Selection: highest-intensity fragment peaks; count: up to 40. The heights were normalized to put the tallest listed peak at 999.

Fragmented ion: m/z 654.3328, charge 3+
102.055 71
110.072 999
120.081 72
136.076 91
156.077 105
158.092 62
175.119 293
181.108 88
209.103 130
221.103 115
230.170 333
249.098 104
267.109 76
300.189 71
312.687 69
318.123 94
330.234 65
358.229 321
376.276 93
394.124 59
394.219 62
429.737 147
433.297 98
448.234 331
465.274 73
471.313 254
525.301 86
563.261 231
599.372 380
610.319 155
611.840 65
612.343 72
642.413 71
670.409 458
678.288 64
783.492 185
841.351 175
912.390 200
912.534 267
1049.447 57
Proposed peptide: (+229.16)-QIQALEHAYDDLC(+57.02)R (99%)
Matched intensity: 82% | Cleavages seen: 12 of 13 | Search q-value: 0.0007 | Organism: Mus musculus
Fragment assignments: 102.055 is Imm-E; 110.072 is Imm-H; 136.076 is Imm-Y; 158.092 is y1-NH3; 175.119 is y1; 181.108 is int(HA-CO); 209.103 is int(HA); 230.170 is whole tag; 249.098 is int(EH-H2O); 267.109 is int(EH); 318.123 is y2-NH3; 330.234 is a1; 358.229 is b1; 394.124 is int(YDD); 448.234 is y3; 471.313 is b2; 525.301 is b7²⁺; 563.261 is y4; 599.372 is b3; 642.413 is a4; 670.409 is b4; 678.288 is y5; 783.492 is b5; 841.351 is y6; 912.390 is y7; 912.534 is b6; 1049.447 is y8

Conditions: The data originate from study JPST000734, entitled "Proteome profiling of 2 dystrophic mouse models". In terms of species, the sample is from Mus musculus. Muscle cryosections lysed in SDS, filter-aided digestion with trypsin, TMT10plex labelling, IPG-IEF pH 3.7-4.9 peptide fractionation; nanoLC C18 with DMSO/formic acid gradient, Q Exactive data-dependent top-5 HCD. Experimental condition: strain: C57BL/6 background; material: tibialis anterior muscle; health: mixed: healthy and Duchenne muscular dystrophy models; time: 80 weeks of age; multiplexed genotypes: wild type, mdx, mdx52 (3 mice each); fraction: IEF fraction 47. Cleavage enzyme: trypsin. Note that the data were acquired on Q Exactive with HCD fragmentation.